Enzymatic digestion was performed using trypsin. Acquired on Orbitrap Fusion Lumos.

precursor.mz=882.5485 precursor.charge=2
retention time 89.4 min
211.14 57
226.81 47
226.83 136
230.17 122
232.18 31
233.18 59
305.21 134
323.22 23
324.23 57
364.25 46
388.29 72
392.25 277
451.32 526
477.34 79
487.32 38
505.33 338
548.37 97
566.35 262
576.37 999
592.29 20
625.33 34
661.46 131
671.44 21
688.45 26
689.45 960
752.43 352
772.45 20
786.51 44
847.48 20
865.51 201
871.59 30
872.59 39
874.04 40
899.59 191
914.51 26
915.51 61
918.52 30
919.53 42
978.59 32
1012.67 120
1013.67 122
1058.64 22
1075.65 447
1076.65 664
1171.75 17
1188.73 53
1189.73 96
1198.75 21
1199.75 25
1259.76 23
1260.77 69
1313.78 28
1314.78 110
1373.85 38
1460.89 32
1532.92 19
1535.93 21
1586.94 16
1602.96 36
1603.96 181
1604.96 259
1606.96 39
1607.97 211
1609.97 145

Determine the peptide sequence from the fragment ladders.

For precursor m/z 882.5485 and charge 2+: neutral mass 1763.082 Da.

y series from the C-terminal end, starting value H2O + H+ (19.018):
y1 451.32: +432.30 = K(+304.21)
y2 566.35: +115.03 = D
y3 752.43: +186.08 = W
y4 865.51: +113.08 = L/I
y5 978.59: +113.08 = L/I
y6 1075.65: +97.06 = P
y7 1188.73: +113.08 = L/I
y8 1259.76: +71.03 = A
MH+ - last y ion: 504.33 = possibly L/I + S, or T + V, after taking off the terminal +304.21

Start at 1.007 (a proton) and follow the b series from the N-terminus:
b1 392.25: +391.24 = S with the terminal +304.21
b2 505.33: +113.08 = L/I
b3 576.37: +71.04 = A
b4 689.45: +113.08 = L/I
b5 786.51: +97.06 = P
b6 899.59: +113.08 = L/I
b7 1012.67: +113.08 = L/I
b8 1198.75: +186.08 = W
b9 1313.78: +115.03 = D
From the final b ion to the full peptide (MH+, water subtracted): 432.30 = K(+304.21)

The assignment is [+304.2071]-SLALPIIWDK[+304.2071], and calculation gives its mass as 1763.084 Da. The steps do not tell L from I, so the letters chosen there are not shown by the ladders.

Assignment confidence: 0.99
Ion assignments:
ion	m/z
b3	576.37
b4	689.45
y1	451.32
y6	1075.65
y3	752.43
b2	505.33
b1	392.25
y2	566.35
y4	865.51
b6	899.59
cleaved tag	305.21
a4	661.46
b7 isotope	1013.67
b7	1012.67
a3	548.37
a2	477.34
internal-LP	211.14
internal-LPI	324.23
y7	1188.73
a1	364.25
b5	786.51
parent-NH3 2+	874.04
b2-H2O	487.32
internal-PIIWD	625.33
y5	978.59
a6	871.59
b9	1313.78
b8 isotope	1199.75
y8	1259.76
b8	1198.75
b4-H2O	671.44